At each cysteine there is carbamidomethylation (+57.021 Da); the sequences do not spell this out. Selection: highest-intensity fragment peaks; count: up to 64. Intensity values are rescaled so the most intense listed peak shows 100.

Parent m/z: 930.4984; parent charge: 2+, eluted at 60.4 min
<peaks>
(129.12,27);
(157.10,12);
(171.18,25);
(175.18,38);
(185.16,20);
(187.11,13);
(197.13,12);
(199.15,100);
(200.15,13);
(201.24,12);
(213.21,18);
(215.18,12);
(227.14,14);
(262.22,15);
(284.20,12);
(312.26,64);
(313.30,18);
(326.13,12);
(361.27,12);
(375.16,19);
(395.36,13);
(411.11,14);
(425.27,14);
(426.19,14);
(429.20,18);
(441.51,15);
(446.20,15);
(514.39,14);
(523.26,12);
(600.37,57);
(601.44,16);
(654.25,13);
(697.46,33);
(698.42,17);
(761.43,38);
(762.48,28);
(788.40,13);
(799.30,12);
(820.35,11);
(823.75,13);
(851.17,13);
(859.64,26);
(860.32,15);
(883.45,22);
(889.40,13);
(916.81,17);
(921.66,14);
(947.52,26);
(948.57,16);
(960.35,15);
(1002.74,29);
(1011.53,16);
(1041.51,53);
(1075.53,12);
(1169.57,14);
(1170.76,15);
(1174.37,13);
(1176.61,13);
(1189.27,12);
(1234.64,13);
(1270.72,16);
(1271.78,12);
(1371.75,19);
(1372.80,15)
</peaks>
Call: VVLITTGTQGEPM[Oxidation]AALSR, probability 0.99
Mods: oxidation on M13
Elemental formula: C79H138N22O27S
Calculated mass: 1858.9822 Da
Explained intensity: 34%
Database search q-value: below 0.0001
Source protein: Ribonuclease J (rnj, A0QVT2)
Protein positions: 300-317
Protein's organism: Mycolicibacterium smegmatis
Neutral mass: 1858.982 Da
Annotation:
<peaks>
(129.12,27) [?];
(157.10,12) [y1-H2O];
(171.18,25) [a2];
(175.18,38) [y1];
(185.16,20) [?];
(187.11,13) [?];
(197.13,12) [?];
(199.15,100) [b2];
(200.15,13) [?];
(201.24,12) [?];
(213.21,18) [?];
(215.18,12) [?];
(227.14,14) [?];
(262.22,15) [y2];
(284.20,12) [a3];
(312.26,64) [b3];
(313.30,18) [?];
(326.13,12) [?];
(361.27,12) [?];
(375.16,19) [y3];
(395.36,13) [?];
(411.11,14) [?];
(425.27,14) [b4];
(426.19,14) [?];
(429.20,18) [?];
(441.51,15) [?];
(446.20,15) [y4];
(514.39,14) [?];
(523.26,12) [?];
(600.37,57) [?];
(601.44,16) [?];
(654.25,13) [?];
(697.46,33) [?];
(698.42,17) [?];
(761.43,38) [y7];
(762.48,28) [?];
(788.40,13) [?];
(799.30,12) [?];
(820.35,11) [?];
(823.75,13) [?];
(851.17,13) [?];
(859.64,26) [?];
(860.32,15) [?];
(883.45,22) [?];
(889.40,13) [?];
(916.81,17) [?];
(921.66,14) [precursor-H2O^2+];
(947.52,26) [y9];
(948.57,16) [y9 M+1];
(960.35,15) [?];
(1002.74,29) [?];
(1011.53,16) [?];
(1041.51,53) [?];
(1075.53,12) [y10];
(1169.57,14) [?];
(1170.76,15) [?];
(1174.37,13) [?];
(1176.61,13) [y11];
(1189.27,12) [?];
(1234.64,13) [?];
(1270.72,16) [?];
(1271.78,12) [?];
(1371.75,19) [?];
(1372.80,15) [?]
</peaks>

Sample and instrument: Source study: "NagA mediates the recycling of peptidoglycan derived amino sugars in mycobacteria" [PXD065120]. The sample was sourced from Mycolicibacterium smegmatis. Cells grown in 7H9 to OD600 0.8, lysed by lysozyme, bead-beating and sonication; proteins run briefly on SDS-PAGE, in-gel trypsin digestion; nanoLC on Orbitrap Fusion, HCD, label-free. Recorded for this sample: material: whole cells; medium: Middlebrook 7H9; time: mid-exponential phase (OD600 0.8); genotype: wild type. The sample was digested using trypsin. MS/MS acquired on Orbitrap Fusion. Expect fragment mass errors of up to 0.5 m/z.